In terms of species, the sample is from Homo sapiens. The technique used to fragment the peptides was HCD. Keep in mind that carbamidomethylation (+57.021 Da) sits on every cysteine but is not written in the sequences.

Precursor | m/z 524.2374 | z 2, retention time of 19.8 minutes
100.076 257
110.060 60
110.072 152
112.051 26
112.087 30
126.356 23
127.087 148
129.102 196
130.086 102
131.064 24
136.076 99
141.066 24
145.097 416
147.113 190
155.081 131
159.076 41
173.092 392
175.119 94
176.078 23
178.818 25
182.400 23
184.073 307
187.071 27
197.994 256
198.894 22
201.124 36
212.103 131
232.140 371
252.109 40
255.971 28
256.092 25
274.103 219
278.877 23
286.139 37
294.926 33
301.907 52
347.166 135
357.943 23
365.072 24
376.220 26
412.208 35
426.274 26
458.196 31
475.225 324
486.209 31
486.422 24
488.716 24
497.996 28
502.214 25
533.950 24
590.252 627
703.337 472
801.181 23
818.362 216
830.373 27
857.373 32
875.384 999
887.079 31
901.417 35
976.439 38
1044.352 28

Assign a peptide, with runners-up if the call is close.
ATGDLDQDGR (confidence 99%)

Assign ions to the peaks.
[(112.087, "imm. R-NH3"), (141.066, "int. TG-H2O"), (145.097, "a2"), (155.081, "b2-H2O"), (159.076, "int. TG"), (173.092, "b2"), (175.119, "y1"), (212.103, "b3-H2O"), (232.140, "y2"), (256.092, "int. TGD-H2O"), (274.103, "int. TGD"), (286.139, "int. GDL"), (347.166, "y3"), (458.196, "y4-NH3"), (475.225, "y4"), (488.716, "y9^2"), (590.252, "y5"), (703.337, "y6"), (818.362, "y7"), (857.373, "y8-H2O"), (875.384, "y8"), (976.439, "y9")]

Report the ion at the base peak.
The ion y8 gives the peak at m/z 875.384; it corresponds to the last 8 residues (GDLDQDGR), charge 1+.

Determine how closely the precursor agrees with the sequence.
Calculation gives m/z 524.2387, hence an error of -2.5 ppm.